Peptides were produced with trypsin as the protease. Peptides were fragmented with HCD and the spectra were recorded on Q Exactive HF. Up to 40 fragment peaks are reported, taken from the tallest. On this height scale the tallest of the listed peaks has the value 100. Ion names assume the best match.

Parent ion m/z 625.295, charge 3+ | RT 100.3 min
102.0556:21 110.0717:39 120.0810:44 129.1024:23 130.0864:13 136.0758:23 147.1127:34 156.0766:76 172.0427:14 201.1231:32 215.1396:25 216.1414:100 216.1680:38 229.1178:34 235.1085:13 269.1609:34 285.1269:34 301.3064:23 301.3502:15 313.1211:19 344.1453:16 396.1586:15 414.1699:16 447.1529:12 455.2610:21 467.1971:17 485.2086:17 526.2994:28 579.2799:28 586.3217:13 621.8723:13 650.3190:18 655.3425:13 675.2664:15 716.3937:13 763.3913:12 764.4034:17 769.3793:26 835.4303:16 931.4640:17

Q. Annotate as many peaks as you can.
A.
imm. E 102.0556
imm. H 110.0717
y1 156.0766
a2 201.1231
b2 229.1178
y2 269.1609
b3 344.1453
internal-EDMA 447.1529
y4 455.2610
y5 526.2994
y6 655.3425
b6 675.2664
y7 769.3793

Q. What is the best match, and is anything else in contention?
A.
* VEDMAELTCLNEASVLH (prob. 0.99)